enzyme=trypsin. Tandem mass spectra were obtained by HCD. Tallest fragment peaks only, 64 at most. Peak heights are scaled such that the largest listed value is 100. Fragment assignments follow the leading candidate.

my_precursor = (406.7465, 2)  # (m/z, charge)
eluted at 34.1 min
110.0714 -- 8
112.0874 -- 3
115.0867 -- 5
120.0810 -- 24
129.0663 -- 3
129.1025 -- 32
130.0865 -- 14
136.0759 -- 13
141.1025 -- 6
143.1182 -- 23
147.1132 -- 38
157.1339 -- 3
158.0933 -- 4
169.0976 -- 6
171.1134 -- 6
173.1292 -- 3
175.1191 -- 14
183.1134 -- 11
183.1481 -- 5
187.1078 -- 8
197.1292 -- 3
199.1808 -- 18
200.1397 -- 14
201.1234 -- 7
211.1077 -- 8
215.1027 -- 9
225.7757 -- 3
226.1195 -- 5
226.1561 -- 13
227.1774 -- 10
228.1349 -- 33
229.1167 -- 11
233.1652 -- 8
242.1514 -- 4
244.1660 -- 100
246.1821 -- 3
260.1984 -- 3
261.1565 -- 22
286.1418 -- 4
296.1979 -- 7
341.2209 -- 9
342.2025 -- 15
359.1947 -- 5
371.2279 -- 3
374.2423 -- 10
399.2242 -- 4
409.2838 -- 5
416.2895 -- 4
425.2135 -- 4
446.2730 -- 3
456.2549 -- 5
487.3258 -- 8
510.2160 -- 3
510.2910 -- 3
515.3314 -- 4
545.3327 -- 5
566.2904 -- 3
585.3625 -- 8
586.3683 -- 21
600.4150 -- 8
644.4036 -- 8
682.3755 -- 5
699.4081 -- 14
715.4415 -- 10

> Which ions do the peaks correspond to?
y1 +K 147.1132
y2 +P 244.1660
y3 +D 359.1947
y5 +LL 585.3625
y6 +N 699.4081
b2 +IN 228.1349
b3 +L 341.2209
y1-H2O 129.1025
y1-NH3 130.0865
y2-H2O 226.1561
y6-NH3 682.3755
b2-NH3 211.1077
a2 200.1397
int. LLD 342.2025

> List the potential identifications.
1. INLLDPK, probability 90%